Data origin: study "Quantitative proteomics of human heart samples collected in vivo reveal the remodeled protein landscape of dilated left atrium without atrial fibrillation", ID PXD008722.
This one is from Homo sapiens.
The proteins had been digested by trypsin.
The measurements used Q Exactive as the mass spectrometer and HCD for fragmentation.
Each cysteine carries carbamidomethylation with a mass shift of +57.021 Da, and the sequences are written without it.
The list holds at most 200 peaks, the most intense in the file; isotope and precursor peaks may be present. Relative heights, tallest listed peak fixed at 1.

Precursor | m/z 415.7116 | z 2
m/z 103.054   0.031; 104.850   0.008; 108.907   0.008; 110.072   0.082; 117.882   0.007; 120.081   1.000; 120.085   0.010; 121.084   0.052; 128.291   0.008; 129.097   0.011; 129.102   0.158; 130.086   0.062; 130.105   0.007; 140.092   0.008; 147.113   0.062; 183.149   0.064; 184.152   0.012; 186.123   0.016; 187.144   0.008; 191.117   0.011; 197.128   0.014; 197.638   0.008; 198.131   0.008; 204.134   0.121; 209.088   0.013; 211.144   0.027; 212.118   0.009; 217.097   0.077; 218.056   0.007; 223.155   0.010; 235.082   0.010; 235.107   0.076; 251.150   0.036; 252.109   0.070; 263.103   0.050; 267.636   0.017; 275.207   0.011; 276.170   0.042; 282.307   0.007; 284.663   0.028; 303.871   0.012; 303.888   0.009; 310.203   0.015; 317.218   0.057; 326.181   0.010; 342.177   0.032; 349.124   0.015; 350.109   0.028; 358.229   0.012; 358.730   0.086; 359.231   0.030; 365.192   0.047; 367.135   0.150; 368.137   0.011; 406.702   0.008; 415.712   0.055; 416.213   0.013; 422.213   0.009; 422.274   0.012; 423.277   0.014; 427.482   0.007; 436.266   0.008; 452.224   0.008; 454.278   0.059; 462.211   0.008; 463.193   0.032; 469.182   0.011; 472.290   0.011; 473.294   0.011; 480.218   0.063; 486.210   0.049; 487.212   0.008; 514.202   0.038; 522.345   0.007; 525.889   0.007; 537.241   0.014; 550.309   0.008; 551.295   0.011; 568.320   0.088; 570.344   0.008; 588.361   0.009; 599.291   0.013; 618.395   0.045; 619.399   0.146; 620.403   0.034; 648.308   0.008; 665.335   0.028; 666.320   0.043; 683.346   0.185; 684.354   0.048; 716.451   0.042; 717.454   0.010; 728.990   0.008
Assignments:
y1 +K	147.113
y2 +G	204.134
y3 +L	317.218
y4 +H	454.278
y5 +N	568.320
y5++	284.663
y6 +D	683.346
y6++	342.177
b2 +FD	263.103
b4 +NH	514.202
y1-H2O	129.102
y1-NH3	130.086
y2-H2O	186.123
y4-H2O	436.266
y5-NH3	551.295
y6-H2O	665.335
y6-NH3	666.320
a2	235.107
a4	486.210
precursor-H2O++	406.702
precursor++	415.712
internal HL-CO	223.155
internal HL	251.150
internal NH	252.109
internal NHL	365.192
internal DNH	367.135
internal NHLG	422.213
internal DNHL	480.218
immonium H	110.072
immonium F	120.081
immonium F 13C	121.084
y1-H2O 13C	130.105
internal DNH 13C	368.137
precursor++ 13C	416.213
a4 13C	487.212
y6 13C	684.354
Best candidate: FDNHLGK (99%)
Modifications: none
Formula: C37H55N11O11
Precursor mass error: +0.5 ppm
Share of listed intensity explained: 72%
Backbone bonds with an ion: 6 of 6
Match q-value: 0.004
Species: Homo sapiens
Measured neutral mass: 829.409 Da
Termini: one end was not made by the enzyme
Residues the ladder does not order: none